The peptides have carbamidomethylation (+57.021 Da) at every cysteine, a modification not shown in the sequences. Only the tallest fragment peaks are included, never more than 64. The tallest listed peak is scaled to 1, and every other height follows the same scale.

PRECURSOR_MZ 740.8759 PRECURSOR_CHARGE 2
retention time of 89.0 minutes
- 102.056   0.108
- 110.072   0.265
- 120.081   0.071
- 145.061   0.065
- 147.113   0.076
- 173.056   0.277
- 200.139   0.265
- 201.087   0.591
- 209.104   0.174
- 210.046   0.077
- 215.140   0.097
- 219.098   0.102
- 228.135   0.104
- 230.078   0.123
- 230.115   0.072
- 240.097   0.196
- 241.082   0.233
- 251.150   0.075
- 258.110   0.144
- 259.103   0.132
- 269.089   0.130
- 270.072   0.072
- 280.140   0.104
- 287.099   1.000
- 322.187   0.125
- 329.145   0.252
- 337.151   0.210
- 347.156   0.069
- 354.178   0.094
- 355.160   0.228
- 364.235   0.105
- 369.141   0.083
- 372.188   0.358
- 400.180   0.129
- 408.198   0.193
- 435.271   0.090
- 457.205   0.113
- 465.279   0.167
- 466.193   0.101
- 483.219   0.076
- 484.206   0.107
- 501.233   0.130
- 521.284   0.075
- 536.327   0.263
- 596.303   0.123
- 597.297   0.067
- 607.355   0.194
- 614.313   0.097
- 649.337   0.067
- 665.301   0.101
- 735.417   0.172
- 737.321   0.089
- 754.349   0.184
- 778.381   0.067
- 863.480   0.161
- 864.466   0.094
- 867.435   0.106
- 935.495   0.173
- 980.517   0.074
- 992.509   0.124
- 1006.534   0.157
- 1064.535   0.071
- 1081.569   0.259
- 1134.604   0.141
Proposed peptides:
1. GDNITLIHAAQQEA, near certain, 99%
Formula: C62H101N19O23 | Share of listed intensity explained: 72% | Cleavages seen: 11 of 13 | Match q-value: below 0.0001 | Organism: Caenorhabditis elegans | Measured neutral mass: 1479.737 Da
Ions assigned: 287.10 -> b3 | 201.09 -> y2-H2O | 372.19 -> a4 | 173.06 -> b2 | 200.14 -> int(NI-CO) | 110.07 -> Imm-H | 1081.57 -> y10 | 329.15 -> y3-H2O | 240.10 -> int(QE-H2O) | 408.20 -> int(HAAQ) | 754.35 -> y7 | 209.10 -> int(HA) | 935.50 -> b9 | 1006.53 -> b10 | 258.11 -> int(QE) | 259.10 -> a3 | 269.09 -> b3-H2O | 501.23 -> b5 | 400.18 -> b4 | 322.19 -> int(IHA) | 596.30 -> b6-H2O | 230.08 -> int(DN) | 457.21 -> y4-H2O | 102.06 -> Imm-E | 484.21 -> b5-NH3 | 867.44 -> y8 | 364.24 -> int(LIH) | 280.14 -> int(HAA) | 228.14 -> int(NI) | 219.10 -> y2 | 614.31 -> b6 | 215.14 -> int(IT) | 864.47 -> b8 | 435.27 -> int(LIHA) | 737.32 -> y7-NH3 | 483.22 -> b5-H2O | 251.15 -> int(IH) | 980.52 -> y9 | 270.07 -> b3-NH3 | 230.12 -> int(QE-CO) | 1064.54 -> y10-NH3 | 347.16 -> y3 | 145.06 -> a2

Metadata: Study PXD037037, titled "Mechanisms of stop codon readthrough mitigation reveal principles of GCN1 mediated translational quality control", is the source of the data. Organisms in this study: Caenorhabditis elegans and Homo sapiens. Protease: trypsin. MS2 spectra: HCD, acquired on Q Exactive HF.